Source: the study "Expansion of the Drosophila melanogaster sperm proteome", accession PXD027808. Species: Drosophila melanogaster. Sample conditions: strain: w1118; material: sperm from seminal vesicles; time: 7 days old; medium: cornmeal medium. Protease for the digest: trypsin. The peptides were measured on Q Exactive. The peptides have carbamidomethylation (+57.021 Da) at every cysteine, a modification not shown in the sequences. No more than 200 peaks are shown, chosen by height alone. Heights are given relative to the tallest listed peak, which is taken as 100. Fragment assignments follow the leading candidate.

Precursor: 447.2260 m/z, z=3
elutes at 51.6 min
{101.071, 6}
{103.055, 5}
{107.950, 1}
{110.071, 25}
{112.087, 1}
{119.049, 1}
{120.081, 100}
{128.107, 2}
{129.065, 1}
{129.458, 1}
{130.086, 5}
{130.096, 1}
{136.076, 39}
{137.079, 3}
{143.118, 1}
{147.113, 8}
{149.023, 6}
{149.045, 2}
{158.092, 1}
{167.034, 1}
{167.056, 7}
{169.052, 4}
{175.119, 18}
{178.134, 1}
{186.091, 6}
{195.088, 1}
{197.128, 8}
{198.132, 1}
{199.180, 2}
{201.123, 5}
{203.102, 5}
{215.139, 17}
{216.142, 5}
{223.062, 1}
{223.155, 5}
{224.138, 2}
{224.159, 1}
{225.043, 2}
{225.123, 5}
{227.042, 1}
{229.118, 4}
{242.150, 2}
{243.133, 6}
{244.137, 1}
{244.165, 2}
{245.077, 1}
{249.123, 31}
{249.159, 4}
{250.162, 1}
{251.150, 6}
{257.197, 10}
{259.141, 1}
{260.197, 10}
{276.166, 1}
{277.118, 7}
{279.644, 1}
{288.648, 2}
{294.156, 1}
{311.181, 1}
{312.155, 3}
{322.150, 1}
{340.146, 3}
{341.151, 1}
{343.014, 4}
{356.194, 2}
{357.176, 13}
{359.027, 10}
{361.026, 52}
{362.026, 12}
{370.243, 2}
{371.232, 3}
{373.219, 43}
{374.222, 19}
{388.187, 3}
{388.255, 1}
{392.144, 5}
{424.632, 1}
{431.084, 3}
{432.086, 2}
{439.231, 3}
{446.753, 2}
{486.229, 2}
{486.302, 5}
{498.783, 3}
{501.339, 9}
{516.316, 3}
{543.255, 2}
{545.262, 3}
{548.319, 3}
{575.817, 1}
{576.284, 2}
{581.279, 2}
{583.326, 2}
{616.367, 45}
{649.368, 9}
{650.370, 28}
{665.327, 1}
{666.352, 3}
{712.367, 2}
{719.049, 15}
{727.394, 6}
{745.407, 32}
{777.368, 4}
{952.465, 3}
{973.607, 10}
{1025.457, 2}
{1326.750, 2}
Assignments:
immonium H	110.071
immonium R-NH3	112.087
immonium Y	136.076
immonium Y M+1	137.079
y1-NH3	158.092
y1	175.119
a2	223.155
a2 M+1	224.159
b2	251.150
y4-H2O(2+)	279.644
y4(2+)	288.648
y3	439.231
y9(2+)	545.262
y4	576.284
y8	952.465
Call: HLHGYGVHTYR [probable, 85%] / other [outside chance, 15%]
Chemical formula: C61H86N20O15
Theoretical neutral mass: 1338.6582 Da
Intensity explained: 14%
Cleavages seen: 5 of 10
Measured neutral mass: 1338.656 Da
Probable second peptide in the scan: FEDLQLK/2 at m/z 446.74, with y1 147.113, y2 260.197, b2 277.118, y3 388.255, b3 392.144, y4 501.339, y5 616.367, y6 745.407